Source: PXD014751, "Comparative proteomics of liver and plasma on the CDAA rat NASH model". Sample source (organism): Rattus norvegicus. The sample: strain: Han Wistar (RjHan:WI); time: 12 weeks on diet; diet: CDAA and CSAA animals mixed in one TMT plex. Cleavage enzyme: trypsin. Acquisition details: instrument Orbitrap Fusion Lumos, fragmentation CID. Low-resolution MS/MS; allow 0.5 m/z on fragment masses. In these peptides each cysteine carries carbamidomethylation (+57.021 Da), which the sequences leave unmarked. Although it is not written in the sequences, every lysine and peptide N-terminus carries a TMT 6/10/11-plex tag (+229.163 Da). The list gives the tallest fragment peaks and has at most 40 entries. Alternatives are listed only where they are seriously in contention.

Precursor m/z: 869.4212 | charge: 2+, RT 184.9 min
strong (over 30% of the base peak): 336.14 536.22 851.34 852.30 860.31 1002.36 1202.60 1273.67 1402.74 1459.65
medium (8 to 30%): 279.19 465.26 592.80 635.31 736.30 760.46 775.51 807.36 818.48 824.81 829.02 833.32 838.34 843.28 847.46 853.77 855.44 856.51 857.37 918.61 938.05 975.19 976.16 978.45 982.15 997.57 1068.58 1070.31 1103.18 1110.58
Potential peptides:
* DDNSVELTVAEGPY, 99%
PTMs: only the fixed ones
Molecular formula: C72[13C]4H117N16[15N]O29
Theoretical neutral mass: 1736.8308 Da
Error: -1.7 ppm
Bonds covered: 7 of 13
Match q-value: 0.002
From protein: Glucosidase II alpha subunit (Ganab, D3ZAN3)
Taxon: Rattus norvegicus
Observed mass: 1736.828 Da
Specificity: one end was not made by the enzyme
Order not shown by the fragments: D1-V5, E6-L7, P13-Y14
Assigned peaks: 279.19 [y2]; 336.14 [y3]; 465.26 [y4]; 536.22 [y5]; 635.31 [y6]; 736.30 [y7]; 760.46 [b5]; 860.31 [prec-H2O(2+)]; 978.45 [y9]; 1002.36 [b7]; 1202.60 [b9]; 1273.67 [b10]; 1402.74 [b11]; 1459.65 [b12]